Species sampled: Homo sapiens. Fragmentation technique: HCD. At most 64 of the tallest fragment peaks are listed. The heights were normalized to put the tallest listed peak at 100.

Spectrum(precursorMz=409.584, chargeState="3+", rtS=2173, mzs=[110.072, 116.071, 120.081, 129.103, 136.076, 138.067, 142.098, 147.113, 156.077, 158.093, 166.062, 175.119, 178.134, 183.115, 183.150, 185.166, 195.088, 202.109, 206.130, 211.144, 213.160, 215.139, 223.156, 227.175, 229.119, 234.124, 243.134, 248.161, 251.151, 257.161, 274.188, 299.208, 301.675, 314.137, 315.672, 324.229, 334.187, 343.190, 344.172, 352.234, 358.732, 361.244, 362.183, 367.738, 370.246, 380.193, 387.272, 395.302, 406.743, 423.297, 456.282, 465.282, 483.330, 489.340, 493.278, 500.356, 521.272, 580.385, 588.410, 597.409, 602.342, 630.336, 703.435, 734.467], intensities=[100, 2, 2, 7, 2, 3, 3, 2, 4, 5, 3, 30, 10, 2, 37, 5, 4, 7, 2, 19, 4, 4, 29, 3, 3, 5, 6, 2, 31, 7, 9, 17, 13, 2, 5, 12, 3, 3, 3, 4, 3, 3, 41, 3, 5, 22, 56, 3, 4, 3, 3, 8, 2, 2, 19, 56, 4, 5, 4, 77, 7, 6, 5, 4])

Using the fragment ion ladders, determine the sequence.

The neutral mass calculated from the precursor m/z 409.584 and charge 3+ is 1225.730 Da.

In the y series, reading runs from the C-terminus and begins at water plus a proton (19.018):
y1 175.119: +156.101 = R
y2 274.188: +99.069 = V
y3 387.272: +113.084 = L/I
y4 500.356: +113.084 = L/I
y5 597.409: +97.053 = P
y6 734.467: +137.058 = H
Last y -> MH+ (whole peptide): 492.27 = unidentified residues

b ions, from the N-terminus, starting at a proton (1.007):
b2 251.151: +250.144 = perhaps H + L/I (order unknown)
b3 380.193: +129.042 = E
b4 493.278: +113.085 = L/I
b5 630.336: +137.058 = H

Together the steps give <gap 250.144>ELHPLLVR, with each open stretch written as its mass. Any L could be I.

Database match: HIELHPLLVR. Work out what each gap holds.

The gap of 250.144 is HI, calculated 250.143.
The peptide's calculated mass is 1225.730 Da.

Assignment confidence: confident, 99%
Identified fragments: 110.072 (imm. H) | 158.093 (y1-NH3) | 175.119 (y1) | 183.150 (int(PL-CO)) | 185.166 (int(LV-CO)) | 211.144 (int(PL)) | 213.160 (int(LV)) | 215.139 (int(IE-CO)) | 223.156 (a2) | 227.175 (int(LL)) | 243.134 (int(IE)) | 251.151 (b2) | 257.161 (y2-NH3) | 274.188 (y2) | 299.208 (y5^2) | 315.672 (b5^2) | 324.229 (int(PLL)) | 362.183 (b3-H2O) | 367.738 (y6^2) | 370.246 (y3-NH3) | 380.193 (b3) | 387.272 (y3) | 423.297 (int(PLLV)) | 465.282 (a4) | 483.330 (y4-NH3) | 493.278 (b4) | 500.356 (y4) | 580.385 (y5-NH3) | 597.409 (y5) | 602.342 (a5) | 630.336 (b5) | 734.467 (y6)